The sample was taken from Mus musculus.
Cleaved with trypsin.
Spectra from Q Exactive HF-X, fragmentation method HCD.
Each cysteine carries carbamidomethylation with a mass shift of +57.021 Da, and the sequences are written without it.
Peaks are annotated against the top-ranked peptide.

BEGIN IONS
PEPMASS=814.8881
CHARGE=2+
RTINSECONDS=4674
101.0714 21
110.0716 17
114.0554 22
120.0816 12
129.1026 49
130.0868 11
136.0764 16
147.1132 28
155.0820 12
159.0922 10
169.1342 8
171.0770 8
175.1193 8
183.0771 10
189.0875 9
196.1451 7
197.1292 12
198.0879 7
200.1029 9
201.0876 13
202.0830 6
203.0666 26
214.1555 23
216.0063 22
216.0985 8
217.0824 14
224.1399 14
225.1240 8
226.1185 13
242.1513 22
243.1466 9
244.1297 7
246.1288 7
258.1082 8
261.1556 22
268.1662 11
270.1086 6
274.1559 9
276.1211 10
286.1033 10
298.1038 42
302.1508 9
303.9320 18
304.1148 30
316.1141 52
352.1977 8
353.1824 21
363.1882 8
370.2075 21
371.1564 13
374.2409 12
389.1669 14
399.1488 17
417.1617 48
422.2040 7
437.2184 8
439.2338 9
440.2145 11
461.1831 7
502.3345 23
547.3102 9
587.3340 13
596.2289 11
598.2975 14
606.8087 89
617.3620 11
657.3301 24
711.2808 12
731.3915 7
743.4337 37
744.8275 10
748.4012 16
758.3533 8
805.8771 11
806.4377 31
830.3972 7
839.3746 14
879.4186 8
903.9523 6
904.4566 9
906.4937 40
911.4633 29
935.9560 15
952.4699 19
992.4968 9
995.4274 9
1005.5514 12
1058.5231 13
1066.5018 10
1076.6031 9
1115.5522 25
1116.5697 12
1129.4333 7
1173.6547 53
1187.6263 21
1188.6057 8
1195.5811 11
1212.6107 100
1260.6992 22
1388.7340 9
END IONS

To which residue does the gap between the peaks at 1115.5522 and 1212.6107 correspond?
Measured gap 97.0585 versus residue mass 97.0528: a match to proline (P).

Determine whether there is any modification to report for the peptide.
Yes, it carries acetylation on the N-terminus.

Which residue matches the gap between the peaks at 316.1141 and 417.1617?
The peaks are 101.0476 apart, matching threonine (T) with residue mass 101.0477.

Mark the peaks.
147.1132	y1
261.1556	y2
374.2409	y3
502.3345	y4
617.3620	y5
748.4012	y6
911.4633	y7
1058.5231	y8
1115.5522	y9
1212.6107	y10
606.8087	y10++
657.3301	y11++
758.3533	y13++
114.0554	b1
201.0876	b2
316.1141	b3
417.1617	b4
129.1026	y1-H2O
130.0868	y1-NH3
243.1466	y2-H2O
244.1297	y2-NH3
1195.5811	y10-NH3
598.2975	y10-NH3++
183.0771	b2-H2O
298.1038	b3-H2O
399.1488	b4-H2O
389.1669	a4
805.8771	p-H2O++
155.0820	int PG
189.0875	int DT-CO
203.0666	int SD
217.0824	int DT
286.1033	int SDT-H2O
302.1508	int PGF
304.1148	int SDT
371.1564	int DTPG
711.2808	int PGFYMD
120.0816	imm. F
136.0764	imm. Y

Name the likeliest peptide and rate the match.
{"(+42.01)-ASDTPGFYMDKLNK": "very strong, 99%"}
Looks chimeric with: QLQSPAVYPVALSEK/2 at m/z 815.45, with b2 242.1513, y3 363.1882, b3 370.2075, y5 547.3102, y7 743.4337, y8 906.4937, y10 1076.6031, y11 1173.6547, y13 1388.7340